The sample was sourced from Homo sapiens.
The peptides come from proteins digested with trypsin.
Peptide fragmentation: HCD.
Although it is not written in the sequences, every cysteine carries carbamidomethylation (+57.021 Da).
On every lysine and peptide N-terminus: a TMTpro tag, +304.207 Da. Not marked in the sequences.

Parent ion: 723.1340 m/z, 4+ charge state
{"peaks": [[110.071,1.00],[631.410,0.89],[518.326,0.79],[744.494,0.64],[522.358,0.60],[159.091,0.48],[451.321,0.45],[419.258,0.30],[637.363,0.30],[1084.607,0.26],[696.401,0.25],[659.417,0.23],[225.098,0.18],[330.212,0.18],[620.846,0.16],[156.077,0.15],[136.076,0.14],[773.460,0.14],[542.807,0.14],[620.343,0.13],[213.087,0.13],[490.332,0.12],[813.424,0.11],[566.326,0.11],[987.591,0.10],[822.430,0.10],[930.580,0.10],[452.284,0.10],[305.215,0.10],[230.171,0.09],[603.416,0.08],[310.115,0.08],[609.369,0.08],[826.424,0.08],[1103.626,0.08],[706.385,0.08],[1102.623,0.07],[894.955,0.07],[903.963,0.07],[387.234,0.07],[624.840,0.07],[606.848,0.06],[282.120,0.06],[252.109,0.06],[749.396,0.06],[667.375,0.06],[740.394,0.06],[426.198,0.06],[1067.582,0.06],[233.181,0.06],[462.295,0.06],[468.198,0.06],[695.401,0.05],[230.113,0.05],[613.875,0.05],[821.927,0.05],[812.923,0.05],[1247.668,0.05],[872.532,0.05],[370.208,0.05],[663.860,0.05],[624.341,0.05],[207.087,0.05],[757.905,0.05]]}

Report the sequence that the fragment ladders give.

For precursor m/z 723.1340 and charge 4+: neutral mass 2888.507 Da.

The y ladder begins at 19.018 (water plus a proton) and is read from the C-terminus:
y1 451.321: +432.303 = K(+304.21)
y2 522.358: +71.037 = A
y3 659.417: +137.059 = H
y4 773.460: +114.043 = N
y5 872.532: +99.072 = V
y7 1084.607: +212.075 = possibly D + P
y8 1247.668: +163.061 = Y
Delta (MH+ - last y): 1641.85 = a stretch of undetermined residues

Reading from the N-terminal end, the b series starts at a proton (1.007):
b1 419.258: +418.251 = N with the terminal +304.21
b2 518.326: +99.068 = V
b3 631.410: +113.084 = L/I
b4 744.494: +113.084 = L/I
b5 930.580: +186.086 = W
b6 987.591: +57.011 = G
b7 1102.623: +115.032 = a gap consistent with D

Joining the ladders at b 1102.623 and y 1247.668: 540.23 = a stretch of undetermined residues

From these steps alone: NVLLWG[115.032 Da][540.23 Da]Y[212.075 Da]VNHAK. Each L may be isoleucine.

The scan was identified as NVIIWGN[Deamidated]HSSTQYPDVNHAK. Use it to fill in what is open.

Gap 115.032 -> N[Deamidated] (115.027)
Gap 540.23 -> HSSTQ (540.229)
Gap 212.075 -> PD (212.080)
The whole peptide comes to 2888.507 Da, against 2888.507 measured.

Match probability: 98%
Interpreted peaks: [(110.071, "Imm-H"), (136.076, "Imm-Y"), (159.091, "Imm-W"), (207.087, "int HS-H2O"), (213.087, "int PD"), (225.098, "int HS"), (230.113, "int TQ"), (252.109, "int NH"), (305.215, "whole tag"), (310.115, "int GN[Deamidated]H"), (330.212, "y3++"), (387.234, "y4++"), (419.258, "b1+"), (426.198, "int PDVN"), (451.321, "y1+"), (490.332, "a2+"), (518.326, "b2+"), (522.358, "y2+"), (542.807, "y7++"), (603.416, "a3+"), (620.343, "b8++"), (620.846, "b8++ 13C"), (624.341, "y8++"), (624.840, "y8++ 13C"), (631.410, "b3+"), (659.417, "y3+"), (663.860, "b9++"), (744.494, "b4+"), (757.905, "b11++"), (773.460, "y4+"), (812.923, "b12-H2O++"), (813.424, "b12-NH3++"), (821.927, "b12++"), (822.430, "b12++ 13C"), (872.532, "y5+"), (894.955, "b13-NH3++"), (930.580, "b5+"), (987.591, "b6+"), (1067.582, "y7-NH3+"), (1084.607, "y7+"), (1102.623, "b7+"), (1103.626, "b7+ 13C"), (1247.668, "y8+")]